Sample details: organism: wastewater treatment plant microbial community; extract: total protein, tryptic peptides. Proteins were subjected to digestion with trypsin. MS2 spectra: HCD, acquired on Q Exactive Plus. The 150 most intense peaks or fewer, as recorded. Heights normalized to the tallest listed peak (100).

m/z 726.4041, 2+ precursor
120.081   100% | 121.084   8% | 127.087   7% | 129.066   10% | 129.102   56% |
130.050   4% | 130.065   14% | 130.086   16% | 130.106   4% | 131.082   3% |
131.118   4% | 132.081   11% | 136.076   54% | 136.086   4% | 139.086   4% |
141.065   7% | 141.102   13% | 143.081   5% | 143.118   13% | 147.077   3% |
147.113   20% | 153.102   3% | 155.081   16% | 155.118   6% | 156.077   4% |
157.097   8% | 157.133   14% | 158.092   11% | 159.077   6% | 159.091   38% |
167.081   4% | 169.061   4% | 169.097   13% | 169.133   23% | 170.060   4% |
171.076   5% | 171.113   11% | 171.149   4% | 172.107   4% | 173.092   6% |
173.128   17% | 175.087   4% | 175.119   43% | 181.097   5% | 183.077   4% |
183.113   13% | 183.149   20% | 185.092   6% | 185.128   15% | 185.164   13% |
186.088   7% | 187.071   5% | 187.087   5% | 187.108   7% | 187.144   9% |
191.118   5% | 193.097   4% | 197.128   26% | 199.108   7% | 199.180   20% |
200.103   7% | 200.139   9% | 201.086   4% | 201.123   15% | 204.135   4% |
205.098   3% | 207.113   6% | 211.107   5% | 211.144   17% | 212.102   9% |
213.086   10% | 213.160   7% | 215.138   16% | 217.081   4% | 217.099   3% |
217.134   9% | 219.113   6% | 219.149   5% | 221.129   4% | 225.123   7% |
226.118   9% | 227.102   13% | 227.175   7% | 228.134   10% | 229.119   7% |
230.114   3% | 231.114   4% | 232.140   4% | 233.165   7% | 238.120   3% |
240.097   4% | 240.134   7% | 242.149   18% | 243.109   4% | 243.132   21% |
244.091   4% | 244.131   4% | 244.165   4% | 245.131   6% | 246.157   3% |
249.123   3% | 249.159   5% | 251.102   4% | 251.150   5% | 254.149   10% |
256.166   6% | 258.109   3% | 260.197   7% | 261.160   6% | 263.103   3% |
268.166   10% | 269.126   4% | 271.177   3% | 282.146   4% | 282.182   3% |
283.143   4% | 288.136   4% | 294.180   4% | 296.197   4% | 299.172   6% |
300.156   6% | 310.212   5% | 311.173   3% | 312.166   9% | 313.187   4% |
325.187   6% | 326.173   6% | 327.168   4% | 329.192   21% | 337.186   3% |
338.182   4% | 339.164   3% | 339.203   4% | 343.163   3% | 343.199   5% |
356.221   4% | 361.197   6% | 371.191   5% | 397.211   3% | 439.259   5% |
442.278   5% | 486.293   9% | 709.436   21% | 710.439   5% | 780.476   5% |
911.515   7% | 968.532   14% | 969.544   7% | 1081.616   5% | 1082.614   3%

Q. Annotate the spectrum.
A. 175.119 y1 | 232.140 y2 | 329.192 y3 | 442.278 y4 | 709.436 y7 | 780.476 y8 | 911.515 y9 | 968.532 y10 | 1081.616 y11 | 129.066 b2 | 242.149 b3 | 371.191 b4 | 158.092 y1-NH3 | 312.166 y3-NH3 | 343.199 a4 | 710.439 y7 iso1 | 969.544 y10 iso1 | 1082.614 y11 iso1

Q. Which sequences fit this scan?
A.
1) GALELGMAPGLLPGR (0.99)